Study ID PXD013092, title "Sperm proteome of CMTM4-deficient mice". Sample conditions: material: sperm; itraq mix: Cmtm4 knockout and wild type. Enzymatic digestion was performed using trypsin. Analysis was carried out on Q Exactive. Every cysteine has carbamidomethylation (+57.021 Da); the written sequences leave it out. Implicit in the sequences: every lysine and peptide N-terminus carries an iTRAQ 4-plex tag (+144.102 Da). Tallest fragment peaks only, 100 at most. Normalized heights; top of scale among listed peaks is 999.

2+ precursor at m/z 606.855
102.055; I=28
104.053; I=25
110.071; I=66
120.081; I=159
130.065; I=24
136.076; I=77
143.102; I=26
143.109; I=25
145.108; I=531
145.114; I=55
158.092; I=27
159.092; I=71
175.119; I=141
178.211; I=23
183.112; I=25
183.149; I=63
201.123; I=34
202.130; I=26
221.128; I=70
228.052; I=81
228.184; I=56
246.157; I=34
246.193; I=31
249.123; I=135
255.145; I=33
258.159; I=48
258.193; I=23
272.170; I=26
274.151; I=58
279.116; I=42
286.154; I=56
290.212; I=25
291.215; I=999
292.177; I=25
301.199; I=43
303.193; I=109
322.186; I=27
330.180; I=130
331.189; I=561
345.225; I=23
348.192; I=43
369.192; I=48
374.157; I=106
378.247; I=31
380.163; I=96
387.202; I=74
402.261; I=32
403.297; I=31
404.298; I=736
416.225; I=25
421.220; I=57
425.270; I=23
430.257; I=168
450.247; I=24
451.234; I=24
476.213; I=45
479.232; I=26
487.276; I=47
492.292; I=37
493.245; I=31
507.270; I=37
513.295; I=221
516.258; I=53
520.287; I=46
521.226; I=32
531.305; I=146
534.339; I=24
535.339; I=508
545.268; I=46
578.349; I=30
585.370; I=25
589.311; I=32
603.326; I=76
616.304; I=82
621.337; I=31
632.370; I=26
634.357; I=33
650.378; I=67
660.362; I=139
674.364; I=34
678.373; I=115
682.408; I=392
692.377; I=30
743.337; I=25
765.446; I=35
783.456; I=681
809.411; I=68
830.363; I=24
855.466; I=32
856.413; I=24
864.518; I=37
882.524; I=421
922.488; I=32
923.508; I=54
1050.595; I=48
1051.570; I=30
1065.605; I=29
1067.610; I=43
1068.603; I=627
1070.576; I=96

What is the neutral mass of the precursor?
1211.695 Da, where the mass equals 2 times (m/z − 1.00728).

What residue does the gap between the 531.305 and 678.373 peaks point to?
The spacing of 147.068 matches phenylalanine (F), whose residue mass is 147.068.

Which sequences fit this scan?
WVTFMLK - near certain, 99%

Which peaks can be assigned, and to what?
104.053: Imm-M
120.081: Imm-F
145.108: tag ion
159.092: Imm-W
183.112: int VT-H2O
201.123: int VT
221.128: int TF-CO
249.123: int TF
279.116: int FM
291.215: y1
303.193: a1
330.180: int VTF-H2O
331.189: b1
348.192: int VTF
380.163: int TFM
402.261: a2
404.298: y2
430.257: b2
479.232: int VTFM
493.245: int TFML
513.295: b3-H2O
531.305: b3
535.339: y3
650.378: a4
660.362: b4-H2O
678.373: b4
682.408: y4
765.446: y5-H2O
783.456: y5
809.411: b5
864.518: y6-H2O
882.524: y6

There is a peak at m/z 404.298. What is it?
For m/z 404.298, the assignment is y2: the last 2 residues (LK), charge 1+.

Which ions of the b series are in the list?
b1, b2, b3, b4 and b5.